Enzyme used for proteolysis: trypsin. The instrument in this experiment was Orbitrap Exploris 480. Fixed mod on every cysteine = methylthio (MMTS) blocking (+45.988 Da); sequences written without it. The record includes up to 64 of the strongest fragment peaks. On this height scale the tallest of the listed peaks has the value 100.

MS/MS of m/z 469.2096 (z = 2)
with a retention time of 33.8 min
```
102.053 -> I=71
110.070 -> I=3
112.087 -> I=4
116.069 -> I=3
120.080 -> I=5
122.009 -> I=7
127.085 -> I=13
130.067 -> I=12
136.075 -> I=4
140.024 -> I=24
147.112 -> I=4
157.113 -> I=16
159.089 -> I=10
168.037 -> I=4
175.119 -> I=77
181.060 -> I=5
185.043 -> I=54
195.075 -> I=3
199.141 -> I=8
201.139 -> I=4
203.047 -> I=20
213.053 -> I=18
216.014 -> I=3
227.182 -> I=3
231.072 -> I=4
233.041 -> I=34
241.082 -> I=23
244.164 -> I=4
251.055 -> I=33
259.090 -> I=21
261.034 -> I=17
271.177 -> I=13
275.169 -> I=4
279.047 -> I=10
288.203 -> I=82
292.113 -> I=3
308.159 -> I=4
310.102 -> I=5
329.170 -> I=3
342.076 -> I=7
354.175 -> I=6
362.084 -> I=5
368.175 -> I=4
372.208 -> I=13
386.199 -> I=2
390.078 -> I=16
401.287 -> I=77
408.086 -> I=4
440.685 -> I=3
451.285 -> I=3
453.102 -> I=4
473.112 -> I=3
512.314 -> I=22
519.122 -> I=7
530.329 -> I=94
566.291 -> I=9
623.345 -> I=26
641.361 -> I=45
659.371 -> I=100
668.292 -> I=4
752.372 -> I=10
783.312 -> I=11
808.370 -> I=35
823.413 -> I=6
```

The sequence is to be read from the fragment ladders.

The precursor is at m/z 469.2096, its charge is 2+, and its neutral mass is 936.405 Da.

Series: y; read from: C-terminus; start: water plus a proton (19.018):
y1 175.119: +156.101 = R
y2 288.203: +113.084 = L/I
y3 401.287: +113.084 = L/I
y4 530.329: +129.042 = E
y5 659.371: +129.042 = E
y6 808.370: +148.999 = C(+45.99)
From the last y ion to the intact peptide (MH+): 129.04 = E

The b ladder begins at 1.007 (a proton) and is read from the N-terminus:
b2 279.047: +278.040 = a gap that may be C(+45.99) + E (this step gives no order)
b3 408.086: +129.039 = E

Peptide: ECEEIIR | calculated mass: 936.404 Da. Note that the steps do not separate L from I.

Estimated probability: 0.99
Explained peaks: 659.371 y(5), 530.329 y(4), 288.203 y(2), 401.287 y(3), 175.119 y(1), 102.053 a(1), 641.361 y(5)-H2O, 808.370 y(6), 251.055 a(2), 241.082 int(EE-H2O), 512.314 y(4)-H2O, 259.090 int(EE), 261.034 b(2)-H2O, 390.078 b(3)-H2O, 271.177 y(2)-NH3, 279.047 b(2), 519.122 b(4)-H2O, 408.086 b(3), 112.087 imm R-NH3